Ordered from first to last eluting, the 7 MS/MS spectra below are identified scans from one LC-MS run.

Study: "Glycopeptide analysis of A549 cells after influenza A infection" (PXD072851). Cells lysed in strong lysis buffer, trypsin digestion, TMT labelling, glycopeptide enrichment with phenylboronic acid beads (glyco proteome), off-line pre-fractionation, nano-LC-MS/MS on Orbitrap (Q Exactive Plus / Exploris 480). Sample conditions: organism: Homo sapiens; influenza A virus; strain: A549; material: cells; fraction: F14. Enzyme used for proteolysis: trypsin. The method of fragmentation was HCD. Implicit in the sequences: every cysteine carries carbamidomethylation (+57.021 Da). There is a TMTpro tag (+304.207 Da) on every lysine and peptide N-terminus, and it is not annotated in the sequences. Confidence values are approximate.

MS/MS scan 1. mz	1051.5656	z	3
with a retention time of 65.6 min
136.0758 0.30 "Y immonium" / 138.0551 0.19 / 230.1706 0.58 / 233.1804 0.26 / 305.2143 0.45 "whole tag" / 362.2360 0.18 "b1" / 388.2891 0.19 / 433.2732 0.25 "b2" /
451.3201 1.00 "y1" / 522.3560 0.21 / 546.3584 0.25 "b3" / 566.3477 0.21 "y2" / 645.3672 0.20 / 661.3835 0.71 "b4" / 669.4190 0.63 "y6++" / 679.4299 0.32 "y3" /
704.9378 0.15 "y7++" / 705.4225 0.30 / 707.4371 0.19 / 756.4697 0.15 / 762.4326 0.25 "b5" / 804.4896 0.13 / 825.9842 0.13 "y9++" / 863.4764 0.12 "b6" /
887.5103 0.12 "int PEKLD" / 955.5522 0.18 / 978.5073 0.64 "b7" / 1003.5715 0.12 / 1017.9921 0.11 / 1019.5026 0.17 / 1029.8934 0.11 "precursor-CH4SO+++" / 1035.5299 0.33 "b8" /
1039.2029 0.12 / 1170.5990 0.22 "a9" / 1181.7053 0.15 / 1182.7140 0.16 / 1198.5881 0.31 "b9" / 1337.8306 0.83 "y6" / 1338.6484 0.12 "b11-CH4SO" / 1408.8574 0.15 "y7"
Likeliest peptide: GALDTTDGYM[Oxidation]GVNQAPEKLDK with an M+1 precursor (confident)
Backbone bonds with an ion: 15 of 20; Taxon: Homo sapiens

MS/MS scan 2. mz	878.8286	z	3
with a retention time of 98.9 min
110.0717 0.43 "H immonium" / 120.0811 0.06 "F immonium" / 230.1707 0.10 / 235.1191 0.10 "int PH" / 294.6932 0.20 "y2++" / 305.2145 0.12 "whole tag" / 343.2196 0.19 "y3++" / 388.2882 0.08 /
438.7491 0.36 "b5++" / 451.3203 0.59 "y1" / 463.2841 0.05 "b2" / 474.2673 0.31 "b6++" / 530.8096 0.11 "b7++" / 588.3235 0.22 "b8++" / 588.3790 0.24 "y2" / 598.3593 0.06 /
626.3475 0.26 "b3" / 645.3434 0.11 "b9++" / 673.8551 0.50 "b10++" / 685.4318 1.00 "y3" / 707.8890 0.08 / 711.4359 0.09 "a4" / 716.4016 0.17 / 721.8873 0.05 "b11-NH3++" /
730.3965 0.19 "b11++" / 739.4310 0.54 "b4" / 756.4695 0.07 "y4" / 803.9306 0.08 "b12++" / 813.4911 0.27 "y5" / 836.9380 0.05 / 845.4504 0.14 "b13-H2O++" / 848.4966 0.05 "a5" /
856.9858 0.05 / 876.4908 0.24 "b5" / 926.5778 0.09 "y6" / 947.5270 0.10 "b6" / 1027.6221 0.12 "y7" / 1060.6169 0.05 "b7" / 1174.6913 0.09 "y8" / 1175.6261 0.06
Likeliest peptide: GTYIHALDNGLFTLGAPHK with an M+1 precursor (confident)
Backbone bonds with an ion: 17 of 18; Taxon: Homo sapiens

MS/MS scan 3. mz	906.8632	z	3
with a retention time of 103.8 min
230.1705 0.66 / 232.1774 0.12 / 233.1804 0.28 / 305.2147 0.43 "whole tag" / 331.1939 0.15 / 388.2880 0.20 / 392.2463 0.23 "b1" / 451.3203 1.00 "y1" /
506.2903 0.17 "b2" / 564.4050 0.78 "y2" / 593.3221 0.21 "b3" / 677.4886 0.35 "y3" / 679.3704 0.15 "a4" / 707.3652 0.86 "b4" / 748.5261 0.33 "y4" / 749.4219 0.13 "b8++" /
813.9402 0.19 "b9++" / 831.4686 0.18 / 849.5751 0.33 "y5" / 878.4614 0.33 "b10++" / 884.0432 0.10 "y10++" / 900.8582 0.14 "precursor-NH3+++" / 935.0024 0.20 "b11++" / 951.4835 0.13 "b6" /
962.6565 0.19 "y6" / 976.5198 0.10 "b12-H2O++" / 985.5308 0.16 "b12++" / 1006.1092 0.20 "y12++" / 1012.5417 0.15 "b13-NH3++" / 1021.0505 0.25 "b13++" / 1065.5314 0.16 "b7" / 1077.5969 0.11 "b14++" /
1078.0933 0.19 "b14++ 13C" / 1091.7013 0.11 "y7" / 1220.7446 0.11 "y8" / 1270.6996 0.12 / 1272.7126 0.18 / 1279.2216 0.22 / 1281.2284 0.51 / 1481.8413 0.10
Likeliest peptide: SNSNPFNKEELTAILK with an M+1 precursor (confident)
Backbone bonds with an ion: 14 of 15; Taxon: Homo sapiens

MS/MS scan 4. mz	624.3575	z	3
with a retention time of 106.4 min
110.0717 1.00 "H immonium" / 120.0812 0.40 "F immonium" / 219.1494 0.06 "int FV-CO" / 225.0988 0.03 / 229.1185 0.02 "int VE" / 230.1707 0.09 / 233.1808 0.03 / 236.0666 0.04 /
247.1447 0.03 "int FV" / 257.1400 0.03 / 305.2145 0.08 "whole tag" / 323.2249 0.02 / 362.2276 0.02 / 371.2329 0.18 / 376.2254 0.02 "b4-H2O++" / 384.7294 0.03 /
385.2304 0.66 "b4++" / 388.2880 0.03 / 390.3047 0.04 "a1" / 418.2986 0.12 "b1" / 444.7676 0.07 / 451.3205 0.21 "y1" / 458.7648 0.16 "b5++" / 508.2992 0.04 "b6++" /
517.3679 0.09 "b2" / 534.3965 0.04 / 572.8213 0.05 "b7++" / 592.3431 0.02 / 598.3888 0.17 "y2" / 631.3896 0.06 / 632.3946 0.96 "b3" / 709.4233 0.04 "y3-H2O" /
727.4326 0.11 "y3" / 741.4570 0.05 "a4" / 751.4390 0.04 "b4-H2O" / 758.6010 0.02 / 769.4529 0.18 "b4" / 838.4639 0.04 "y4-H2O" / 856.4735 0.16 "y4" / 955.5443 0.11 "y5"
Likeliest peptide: LVN[Deamidated]HFVEEFK (confident)
Precursor error: +1.1 ppm; Backbone bonds with an ion: 9 of 9; Taxon: Homo sapiens

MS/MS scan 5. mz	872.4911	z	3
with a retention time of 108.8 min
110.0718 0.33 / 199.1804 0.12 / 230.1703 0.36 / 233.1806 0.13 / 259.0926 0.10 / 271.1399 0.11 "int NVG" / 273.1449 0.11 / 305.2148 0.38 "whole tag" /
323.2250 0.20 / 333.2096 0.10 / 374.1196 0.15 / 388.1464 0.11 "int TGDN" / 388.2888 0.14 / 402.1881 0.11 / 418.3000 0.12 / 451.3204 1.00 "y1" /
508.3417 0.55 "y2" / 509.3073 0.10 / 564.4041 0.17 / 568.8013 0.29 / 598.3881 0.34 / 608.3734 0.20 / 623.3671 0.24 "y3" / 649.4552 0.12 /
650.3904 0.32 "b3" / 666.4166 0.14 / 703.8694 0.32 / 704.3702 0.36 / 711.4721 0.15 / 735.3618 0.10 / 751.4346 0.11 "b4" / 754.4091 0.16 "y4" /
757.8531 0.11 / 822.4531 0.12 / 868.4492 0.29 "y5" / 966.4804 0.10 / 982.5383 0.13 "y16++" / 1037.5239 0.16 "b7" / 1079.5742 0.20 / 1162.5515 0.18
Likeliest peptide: M[Oxidation]VVTGDNVGNVILLNMDGK with an M+2 precursor (fairly confident)
Backbone bonds with an ion: 8 of 18; Taxon: Homo sapiens

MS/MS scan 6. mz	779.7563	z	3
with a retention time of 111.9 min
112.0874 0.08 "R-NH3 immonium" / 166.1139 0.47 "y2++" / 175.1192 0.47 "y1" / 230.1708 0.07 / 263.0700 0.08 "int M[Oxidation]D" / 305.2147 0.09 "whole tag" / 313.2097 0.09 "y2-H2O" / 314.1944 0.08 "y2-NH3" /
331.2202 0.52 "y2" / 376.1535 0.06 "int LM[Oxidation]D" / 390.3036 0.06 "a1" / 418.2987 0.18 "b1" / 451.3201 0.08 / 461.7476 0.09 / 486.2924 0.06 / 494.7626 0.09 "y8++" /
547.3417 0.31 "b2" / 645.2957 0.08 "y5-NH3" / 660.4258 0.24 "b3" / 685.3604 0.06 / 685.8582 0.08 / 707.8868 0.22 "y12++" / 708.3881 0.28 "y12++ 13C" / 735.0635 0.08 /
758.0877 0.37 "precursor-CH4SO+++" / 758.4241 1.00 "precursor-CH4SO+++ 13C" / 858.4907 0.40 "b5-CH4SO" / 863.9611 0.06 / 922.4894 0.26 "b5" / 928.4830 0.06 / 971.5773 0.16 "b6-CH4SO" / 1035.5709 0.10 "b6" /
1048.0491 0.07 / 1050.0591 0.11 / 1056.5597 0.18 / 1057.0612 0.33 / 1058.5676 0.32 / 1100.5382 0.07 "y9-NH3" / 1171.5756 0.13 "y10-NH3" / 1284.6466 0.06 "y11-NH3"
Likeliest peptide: LELM[Oxidation]DIIAENVLSEDRR with an M+1 precursor (confident)
Backbone bonds with an ion: 8 of 16; Taxon: Homo sapiens

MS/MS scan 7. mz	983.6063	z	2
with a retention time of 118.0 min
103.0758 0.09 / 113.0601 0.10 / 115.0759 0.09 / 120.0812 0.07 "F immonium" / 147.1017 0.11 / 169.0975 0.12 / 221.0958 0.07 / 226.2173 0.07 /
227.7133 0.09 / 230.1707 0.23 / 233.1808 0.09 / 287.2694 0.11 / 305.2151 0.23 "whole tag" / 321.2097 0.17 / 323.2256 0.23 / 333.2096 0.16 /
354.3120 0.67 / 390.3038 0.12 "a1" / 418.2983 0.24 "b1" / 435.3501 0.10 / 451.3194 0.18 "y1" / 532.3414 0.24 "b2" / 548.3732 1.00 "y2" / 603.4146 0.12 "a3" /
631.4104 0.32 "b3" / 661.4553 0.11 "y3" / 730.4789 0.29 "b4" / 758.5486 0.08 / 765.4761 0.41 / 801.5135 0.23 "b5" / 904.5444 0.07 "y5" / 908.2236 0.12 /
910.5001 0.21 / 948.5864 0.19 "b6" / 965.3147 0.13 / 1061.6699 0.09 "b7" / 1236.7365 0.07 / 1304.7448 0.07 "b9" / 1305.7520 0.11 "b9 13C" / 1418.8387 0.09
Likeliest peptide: LNVVAFLNELPK with an M+1 precursor (confident)
Backbone bonds with an ion: 10 of 11; Taxon: Homo sapiens